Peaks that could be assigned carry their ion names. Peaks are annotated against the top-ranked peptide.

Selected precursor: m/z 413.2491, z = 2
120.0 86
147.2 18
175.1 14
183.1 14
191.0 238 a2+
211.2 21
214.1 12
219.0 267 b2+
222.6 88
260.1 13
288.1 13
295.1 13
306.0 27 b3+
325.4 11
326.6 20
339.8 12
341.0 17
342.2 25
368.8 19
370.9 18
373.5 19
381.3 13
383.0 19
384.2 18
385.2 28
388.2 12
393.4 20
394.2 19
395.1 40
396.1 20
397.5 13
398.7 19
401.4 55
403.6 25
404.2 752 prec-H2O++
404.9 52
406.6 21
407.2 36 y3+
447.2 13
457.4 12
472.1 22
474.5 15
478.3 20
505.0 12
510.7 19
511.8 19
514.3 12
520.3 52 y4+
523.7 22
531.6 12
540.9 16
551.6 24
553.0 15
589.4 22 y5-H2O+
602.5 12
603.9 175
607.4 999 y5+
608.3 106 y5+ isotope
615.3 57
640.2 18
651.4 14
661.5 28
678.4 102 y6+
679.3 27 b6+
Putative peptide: FASIFLK (firm, 99%)
Modified residues: none | Chemical formula: C42H64N8O9 | Monoisotopic mass: 824.4796 Da | Precursor mass error: +4.9 ppm | Backbone bonds with an ion: 5 of 6 | Protein: Uncharacterized protein (BAE27_08040, A0A1E7YMT1) | Protein positions: 555-561 | Neutral mass: 824.484 Da

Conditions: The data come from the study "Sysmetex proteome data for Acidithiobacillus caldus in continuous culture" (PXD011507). The sample material stems from Acidithiobacillus caldus. Acetone-precipitated proteins dissolved in urea/thiourea, reduced with DTT, alkylated with iodoacetamide, digested with LysC then trypsin, desalted on STAGE tips; nano-LC with a 180 min gradient, Orbitrap MS/MS, positive mode, data-dependent acquisition. Experimental condition: strain: DSM 8584; genome: GCF_000175575.2; setting: axenic continuous culture, 38 °C; medium: Mackintosh basal salt medium with 5 mM potassium tetrathionate, pH 2.0. Enzymatic digestion was performed using trypsin. Run on LTQ Orbitrap Elite, fragmented with CID. Expect fragment mass errors of up to 0.5 m/z.